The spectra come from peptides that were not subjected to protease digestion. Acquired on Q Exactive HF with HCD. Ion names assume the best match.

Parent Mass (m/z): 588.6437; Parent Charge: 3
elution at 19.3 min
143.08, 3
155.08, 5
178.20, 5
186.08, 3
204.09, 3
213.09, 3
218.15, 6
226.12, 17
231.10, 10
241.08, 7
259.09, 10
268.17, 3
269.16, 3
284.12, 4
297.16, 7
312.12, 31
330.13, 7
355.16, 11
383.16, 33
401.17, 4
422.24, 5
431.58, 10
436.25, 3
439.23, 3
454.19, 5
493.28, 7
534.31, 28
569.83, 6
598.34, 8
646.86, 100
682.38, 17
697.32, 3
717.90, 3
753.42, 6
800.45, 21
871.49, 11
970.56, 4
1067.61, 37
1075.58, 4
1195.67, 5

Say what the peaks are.
218.15 y2; 800.45 y7; 871.49 y8; 436.25 y8++; 970.56 y9; 1067.61 y10; 534.31 y10++; 569.83 y11++; 1195.67 y12; 598.34 y12++; 646.86 y13++; 682.38 y14++; 717.90 y15++; 753.42 y16++; 259.09 b2; 330.13 b3; 401.17 b4; 697.32 b8; 241.08 b2-H2O; 312.12 b3-H2O; 383.16 b4-H2O; 454.19 b5-H2O; 231.10 a2; 143.08 internal-AA; 155.08 internal-PG; 226.12 internal-APG; 268.17 internal-APV; 297.16 internal-AAPG; 422.24 internal-PGAPV; 493.28 internal-PGAPVA

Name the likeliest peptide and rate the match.
EEAAAPGAPVAPVKEEAK
Conf.: 99%

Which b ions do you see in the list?
b2, b3, b4 and b8.

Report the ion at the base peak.
The m/z 646.86 peak is y13++, meaning the last 13 residues (PGAPVAPVKEEAK), charge 2+.

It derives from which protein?
Uncharacterized protein (LOC112273668, A0A2K1ITG5), residues 110 to 127.

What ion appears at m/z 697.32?
m/z 697.32 represents b8, namely the first 8 residues (EEAAAPGA), charge 1+.